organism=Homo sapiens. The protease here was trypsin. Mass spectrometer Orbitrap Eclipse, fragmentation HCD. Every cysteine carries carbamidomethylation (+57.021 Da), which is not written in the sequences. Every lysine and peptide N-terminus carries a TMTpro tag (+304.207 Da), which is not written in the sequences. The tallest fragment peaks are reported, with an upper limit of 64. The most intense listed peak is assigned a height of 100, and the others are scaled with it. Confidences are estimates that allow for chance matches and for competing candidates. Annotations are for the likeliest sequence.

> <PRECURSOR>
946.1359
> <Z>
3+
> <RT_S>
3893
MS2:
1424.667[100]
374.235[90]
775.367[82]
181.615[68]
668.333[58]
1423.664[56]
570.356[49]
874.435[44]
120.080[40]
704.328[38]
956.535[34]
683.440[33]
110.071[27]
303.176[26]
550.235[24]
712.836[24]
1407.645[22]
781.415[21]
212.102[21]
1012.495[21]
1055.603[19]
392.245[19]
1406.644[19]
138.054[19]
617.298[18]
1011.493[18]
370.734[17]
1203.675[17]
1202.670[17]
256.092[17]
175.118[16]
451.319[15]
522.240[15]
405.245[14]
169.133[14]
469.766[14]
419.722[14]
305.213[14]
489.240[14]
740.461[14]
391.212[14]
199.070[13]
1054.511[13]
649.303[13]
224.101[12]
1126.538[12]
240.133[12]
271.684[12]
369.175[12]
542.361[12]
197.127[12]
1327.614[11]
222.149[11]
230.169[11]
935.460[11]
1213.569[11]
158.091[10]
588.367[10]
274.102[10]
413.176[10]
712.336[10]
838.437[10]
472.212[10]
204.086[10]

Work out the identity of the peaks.
175.118 -> y1; 303.176 -> y3; 489.240 -> y5; 617.298 -> y7; 704.328 -> y8; 775.367 -> y9; 874.435 -> y10; 1011.493 -> y11; 1423.664 -> y15; 712.336 -> y15^2; 472.212 -> b1; 668.333 -> b3; 781.415 -> b4; 838.437 -> b5; 1054.511 -> b7; 158.091 -> y1-17; 1406.644 -> y15-17; 570.356 -> b3-98; 683.440 -> b4-98; 740.461 -> b5-98; 956.535 -> b7-98; 1055.603 -> b8-98; 1202.670 -> b9-98; 169.133 -> int. PV-28; 197.127 -> int. PV; 212.102 -> int. PN; 256.092 -> int. GSE-18; 274.102 -> int. GSE; 413.176 -> int. PNSN; 550.235 -> int. PNSNH; 649.303 -> int. PNSNHV; 110.071 -> imm. H; 120.080 -> imm. F; 305.213 -> intact tag; 1012.495 -> y11+i; 1203.675 -> b9-98+i; 1407.645 -> y15-17+i

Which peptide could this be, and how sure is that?
- S[Phospho]PVIGSEVFLPNSNHVASGAGEAGR (99%)

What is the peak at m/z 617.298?
m/z 617.298 = y7; the last 7 residues (GAGEAGR), charge 1+.

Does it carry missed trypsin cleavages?
Missed cleavages: none.

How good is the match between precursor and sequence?
Using the theoretical m/z of 946.1365, one obtains an error of -0.7 ppm.

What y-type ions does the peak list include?
y1, y3, y5, y7, y8, y9, y10, y11 and y15.